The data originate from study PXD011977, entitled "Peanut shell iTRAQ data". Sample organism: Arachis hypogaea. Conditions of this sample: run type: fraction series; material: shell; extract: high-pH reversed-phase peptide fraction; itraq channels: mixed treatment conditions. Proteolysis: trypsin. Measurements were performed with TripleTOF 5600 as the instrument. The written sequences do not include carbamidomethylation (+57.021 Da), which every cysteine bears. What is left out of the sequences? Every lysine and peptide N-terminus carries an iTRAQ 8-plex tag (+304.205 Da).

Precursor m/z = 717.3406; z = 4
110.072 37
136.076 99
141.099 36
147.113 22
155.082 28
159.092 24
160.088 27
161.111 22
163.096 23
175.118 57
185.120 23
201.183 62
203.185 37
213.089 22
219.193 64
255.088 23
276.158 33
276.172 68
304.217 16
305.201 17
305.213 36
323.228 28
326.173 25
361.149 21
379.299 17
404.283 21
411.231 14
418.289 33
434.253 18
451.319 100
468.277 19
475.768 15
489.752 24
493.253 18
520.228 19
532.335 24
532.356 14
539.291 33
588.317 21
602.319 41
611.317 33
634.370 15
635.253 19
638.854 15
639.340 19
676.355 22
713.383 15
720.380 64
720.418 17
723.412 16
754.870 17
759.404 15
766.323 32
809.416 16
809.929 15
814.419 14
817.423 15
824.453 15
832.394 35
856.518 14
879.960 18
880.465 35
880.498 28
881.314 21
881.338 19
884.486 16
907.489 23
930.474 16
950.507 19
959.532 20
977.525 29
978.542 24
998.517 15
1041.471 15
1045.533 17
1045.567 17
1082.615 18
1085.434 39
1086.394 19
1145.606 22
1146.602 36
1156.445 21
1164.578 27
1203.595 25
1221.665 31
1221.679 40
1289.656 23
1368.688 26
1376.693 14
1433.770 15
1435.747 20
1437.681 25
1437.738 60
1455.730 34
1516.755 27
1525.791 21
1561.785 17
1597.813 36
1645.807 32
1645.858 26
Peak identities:
y_1 175.118
y_2 276.172
intact tag 305.213
b_6(2+) 489.752
y_4 520.228
b_7(2+) 539.291
b_9-H2O(2+) 602.319
b_9(2+) 611.317
y_5 635.253
b_10-NH3(2+) 676.355
b_12-H2O(2+) 754.870
y_7 881.338
b_5 907.489
y_9 1085.434
b_8-H2O 1146.602
y_10 1156.445
b_9-H2O 1203.595
b_10 1368.688
b_11-H2O 1437.738
b_11 1455.730
b_13 1597.813
Match: RETESAVSGFSAALAGFDMDEDTR - secure, 98%
Modifications: only the fixed ones
Chemical formula: C113[13C]7H188N33[15N]O45S
Error: -2.1 ppm
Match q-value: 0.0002
Observed mass: 2865.333 Da